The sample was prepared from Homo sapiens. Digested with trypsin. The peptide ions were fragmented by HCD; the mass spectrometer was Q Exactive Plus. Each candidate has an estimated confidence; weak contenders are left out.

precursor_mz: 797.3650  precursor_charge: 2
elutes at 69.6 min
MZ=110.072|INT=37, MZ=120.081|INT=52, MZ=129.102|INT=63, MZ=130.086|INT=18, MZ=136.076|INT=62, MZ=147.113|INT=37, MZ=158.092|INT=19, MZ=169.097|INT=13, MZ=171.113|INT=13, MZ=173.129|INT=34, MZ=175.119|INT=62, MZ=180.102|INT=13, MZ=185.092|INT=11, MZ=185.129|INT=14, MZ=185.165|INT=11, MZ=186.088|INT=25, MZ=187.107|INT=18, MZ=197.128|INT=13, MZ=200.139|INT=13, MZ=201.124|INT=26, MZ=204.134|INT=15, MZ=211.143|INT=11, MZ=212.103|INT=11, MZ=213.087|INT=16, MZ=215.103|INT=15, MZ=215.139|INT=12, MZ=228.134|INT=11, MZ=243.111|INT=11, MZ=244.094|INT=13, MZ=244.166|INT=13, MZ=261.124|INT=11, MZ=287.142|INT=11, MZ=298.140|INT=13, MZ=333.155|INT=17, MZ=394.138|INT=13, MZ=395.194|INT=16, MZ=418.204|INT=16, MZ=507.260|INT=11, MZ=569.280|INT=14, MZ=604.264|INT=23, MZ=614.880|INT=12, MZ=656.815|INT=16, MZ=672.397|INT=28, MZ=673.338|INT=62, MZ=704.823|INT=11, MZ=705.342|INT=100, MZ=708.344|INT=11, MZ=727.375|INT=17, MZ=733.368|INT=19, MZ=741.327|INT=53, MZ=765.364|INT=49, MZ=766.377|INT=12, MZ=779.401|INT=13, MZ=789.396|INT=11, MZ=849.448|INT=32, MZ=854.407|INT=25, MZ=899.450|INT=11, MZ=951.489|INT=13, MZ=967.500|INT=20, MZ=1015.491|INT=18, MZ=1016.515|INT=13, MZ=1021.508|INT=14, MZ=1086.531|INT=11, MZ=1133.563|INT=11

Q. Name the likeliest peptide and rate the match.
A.
1. NAFM[Oxidation]M[Oxidation]LIHADQDR [secure]

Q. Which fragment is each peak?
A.
- 175.119: y1
- 418.204: y3
- 604.264: y5
- 741.327: y6
- 854.407: y7
- 967.500: y8
- 704.823: y11^2+
- 186.088: b2
- 333.155: b3
- 789.396: b7-64
- 158.092: a2
- 765.364: precursor-64^2+
- 110.072: immonium H
- 120.081: immonium F